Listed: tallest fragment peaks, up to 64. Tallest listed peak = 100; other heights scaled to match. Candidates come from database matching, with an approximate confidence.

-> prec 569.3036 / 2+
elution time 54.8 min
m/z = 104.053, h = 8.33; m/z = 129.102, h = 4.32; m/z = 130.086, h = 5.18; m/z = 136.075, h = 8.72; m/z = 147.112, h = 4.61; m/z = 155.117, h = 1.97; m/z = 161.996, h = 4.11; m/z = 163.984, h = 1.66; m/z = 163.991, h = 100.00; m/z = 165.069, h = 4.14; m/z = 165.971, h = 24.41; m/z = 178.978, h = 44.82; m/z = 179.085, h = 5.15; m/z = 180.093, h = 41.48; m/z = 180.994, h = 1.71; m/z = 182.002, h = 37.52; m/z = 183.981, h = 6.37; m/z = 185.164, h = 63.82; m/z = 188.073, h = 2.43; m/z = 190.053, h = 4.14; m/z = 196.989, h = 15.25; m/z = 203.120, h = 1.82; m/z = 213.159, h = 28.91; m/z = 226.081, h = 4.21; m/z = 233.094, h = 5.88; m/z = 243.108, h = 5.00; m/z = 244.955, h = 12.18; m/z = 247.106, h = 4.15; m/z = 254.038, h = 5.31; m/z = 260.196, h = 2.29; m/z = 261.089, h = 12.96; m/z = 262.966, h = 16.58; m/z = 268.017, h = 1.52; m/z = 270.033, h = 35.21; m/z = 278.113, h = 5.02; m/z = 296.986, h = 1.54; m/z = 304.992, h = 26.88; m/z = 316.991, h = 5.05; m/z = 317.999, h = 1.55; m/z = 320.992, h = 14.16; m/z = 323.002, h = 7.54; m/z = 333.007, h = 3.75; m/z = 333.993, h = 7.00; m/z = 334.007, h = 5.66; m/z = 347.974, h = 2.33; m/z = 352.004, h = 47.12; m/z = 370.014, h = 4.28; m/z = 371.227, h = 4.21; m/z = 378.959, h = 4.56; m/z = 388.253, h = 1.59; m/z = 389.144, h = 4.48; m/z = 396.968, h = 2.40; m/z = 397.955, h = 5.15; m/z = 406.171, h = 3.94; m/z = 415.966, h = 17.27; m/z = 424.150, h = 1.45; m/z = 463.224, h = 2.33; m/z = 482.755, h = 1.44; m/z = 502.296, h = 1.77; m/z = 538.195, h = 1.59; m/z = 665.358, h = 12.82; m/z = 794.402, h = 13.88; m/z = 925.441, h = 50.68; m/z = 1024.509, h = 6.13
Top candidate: IVMEYNQLK (0.99)
Modifications: none
Chemical formula: C51H84N12O15S
Matched intensity: 29%
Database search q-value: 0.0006
Protein's organism: Brugia malayi
Observed mass: 1136.593 Da
Residues the ladder does not order: none
Fragment ions:
m/z 104.053: imm. M
m/z 129.102: y1-H2O+
m/z 130.086: y1-NH3+
m/z 136.075: imm. Y
m/z 147.112: y1+
m/z 185.164: a2+
m/z 213.159: b2+
m/z 260.196: y2+
m/z 371.227: y3-NH3+
m/z 388.253: y3+
m/z 406.171: int. YNQ
m/z 424.150: int. MEY
m/z 463.224: y7++
m/z 502.296: y4+
m/z 538.195: int. MEYN
m/z 665.358: y5+
m/z 794.402: y6+
m/z 925.441: y7+
m/z 1024.509: y8+

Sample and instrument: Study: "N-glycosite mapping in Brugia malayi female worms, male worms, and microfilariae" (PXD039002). Organism(s): Brugia malayi. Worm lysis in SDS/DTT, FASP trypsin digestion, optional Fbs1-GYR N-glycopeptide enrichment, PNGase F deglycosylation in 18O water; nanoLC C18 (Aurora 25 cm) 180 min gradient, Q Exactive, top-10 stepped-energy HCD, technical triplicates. Sample details: material: whole worms; time: adult female; treatment: PNGase F deglycosylation in 18O water; extract: total tryptic peptides (no enrichment). The peptides result from digestion with trypsin. Instrument: Q Exactive (fragmentation by HCD).